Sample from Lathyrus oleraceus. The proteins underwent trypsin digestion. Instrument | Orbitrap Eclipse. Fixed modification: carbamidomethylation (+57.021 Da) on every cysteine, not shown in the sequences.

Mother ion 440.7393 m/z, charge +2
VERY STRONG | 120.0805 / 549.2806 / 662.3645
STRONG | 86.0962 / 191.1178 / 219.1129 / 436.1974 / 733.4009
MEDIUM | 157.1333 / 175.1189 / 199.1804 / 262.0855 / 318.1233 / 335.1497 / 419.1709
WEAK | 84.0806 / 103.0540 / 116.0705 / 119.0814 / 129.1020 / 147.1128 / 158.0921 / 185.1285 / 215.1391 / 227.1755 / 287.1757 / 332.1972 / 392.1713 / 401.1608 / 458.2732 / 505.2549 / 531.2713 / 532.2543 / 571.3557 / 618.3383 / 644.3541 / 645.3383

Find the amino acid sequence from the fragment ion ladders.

The neutral mass is 879.464 Da for the 2+ precursor at m/z 440.7393.

Series: y; read from: C-terminus; start: water plus a proton (19.018):
y1 175.1189: +156.1011 = R
y2 335.1497: +160.0308 = C(+57.02)
y3 436.1974: +101.0477 = T
y4 549.2806: +113.0832 = L/I
y5 662.3645: +113.0839 = L/I
y6 733.4009: +71.0364 = A
Final y -> MH+: 147.07 = F

b series (read from the N-terminus; start 1.007, a proton):
b2 219.1129: +218.1056 = a gap, perhaps A + F
b3 332.1972: +113.0843 = L/I

The assignment is FAIITCR, and calculation gives its mass as 879.464 Da. The masses do not tell L from I, so that choice is not read from the ladders.

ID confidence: 99%
Ion assignments: [(120.0805, "imm(F)"), (549.2806, "y4"), (662.3645, "y5"), (191.1178, "a2"), (436.1974, "y3"), (86.0962, "imm(L/I)"), (733.4009, "y6"), (219.1129, "b2"), (199.1804, "internal II-CO"), (175.1189, "y1"), (419.1709, "y3-NH3"), (318.1233, "y2-NH3"), (157.1333, "internal AI-CO"), (335.1497, "y2"), (262.0855, "internal TC"), (332.1972, "b3"), (532.2543, "y4-NH3"), (531.2713, "y4-H2O"), (227.1755, "internal II"), (215.1391, "internal IT"), (158.0921, "y1-NH3"), (645.3383, "y5-NH3"), (185.1285, "internal AI"), (644.3541, "y5-H2O")]